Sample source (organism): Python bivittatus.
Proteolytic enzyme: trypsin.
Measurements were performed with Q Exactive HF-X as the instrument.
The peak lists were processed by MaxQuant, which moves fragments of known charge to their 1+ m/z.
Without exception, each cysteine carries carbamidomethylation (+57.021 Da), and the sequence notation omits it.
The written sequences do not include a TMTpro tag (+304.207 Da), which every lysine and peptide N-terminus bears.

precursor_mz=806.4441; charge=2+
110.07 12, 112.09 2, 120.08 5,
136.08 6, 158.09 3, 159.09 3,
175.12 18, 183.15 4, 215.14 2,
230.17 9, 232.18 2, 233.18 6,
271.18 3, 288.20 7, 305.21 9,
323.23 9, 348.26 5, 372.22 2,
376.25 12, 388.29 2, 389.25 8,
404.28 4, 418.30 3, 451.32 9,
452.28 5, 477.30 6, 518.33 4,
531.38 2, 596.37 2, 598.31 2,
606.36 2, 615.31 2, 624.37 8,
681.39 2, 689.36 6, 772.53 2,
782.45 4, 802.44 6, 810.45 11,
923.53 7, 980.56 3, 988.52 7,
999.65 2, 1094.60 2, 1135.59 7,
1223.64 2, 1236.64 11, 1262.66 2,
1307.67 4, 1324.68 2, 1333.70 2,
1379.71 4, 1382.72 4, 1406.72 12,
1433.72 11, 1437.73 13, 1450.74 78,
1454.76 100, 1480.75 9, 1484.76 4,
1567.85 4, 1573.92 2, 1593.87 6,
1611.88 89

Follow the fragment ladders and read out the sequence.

Given a precursor m/z of 806.4441 and a charge of 2+, the neutral mass equals 1610.874 Da.

y-ion ladder, read starting at the C-terminus, from H2O plus a proton (19.018):
y1 175.12: +156.10 = R
y2 288.20: +113.08 = L/I
y3 389.25: +101.05 = T
y ion 689.36: +300.11 = a gap, perhaps H + Y, or N + W
y ion 802.44: +113.08 = L/I
y ion 988.52: +186.08 = W
y ion 1135.59: +147.07 = F
y ion 1236.64: +101.05 = T
Whole peptide (MH+) minus the last y ion: 375.24 = A with the terminal +304.21

The b series is read from the N-terminus and starts from a proton (1.007):
b1 376.25: +375.24 = A with the terminal +304.21
b2 477.30: +101.05 = T
b3 624.37: +147.07 = F
b4 810.45: +186.08 = W
b5 923.53: +113.08 = L/I
b6 980.56: +57.03 = G
b7 1094.60: +114.04 = N
b8 1223.64: +129.04 = E
b9 1324.68: +101.04 = T
Last b ion to MH+ minus water: 269.19 = a gap, perhaps L/I + R

The sequence assigned to this spectrum is ATFWLGNETLR, and its computed mass is 1610.874 Da. These steps cannot tell L from I.

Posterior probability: 99%
Peak assignments: 1611.88 precursor+ | 175.12 y1+ | 376.25 b1+ | 1236.64 y10+ | 810.45 b4+ | 305.21 cleaved tag | 624.37 b3+ | 389.25 y3+ | 988.52 y8+ | 288.20 y2+ | 1135.59 y9+ | 923.53 b5+ | 477.30 b2+ | 802.44 y7+ | 689.36 y6+ | 120.08 imm F | 348.26 a1+ | 782.45 a4+ | 159.09 imm W | 158.09 y1-NH3+ | 271.18 y2-NH3+ | 980.56 b6+ | 1223.64 b8+ | 1324.68 b9+ | 112.09 imm R-NH3 | 1094.60 b7+ | 596.37 a3+ | 372.22 y3-NH3+ | 615.31 y5-NH3+ | 606.36 b3-H2O+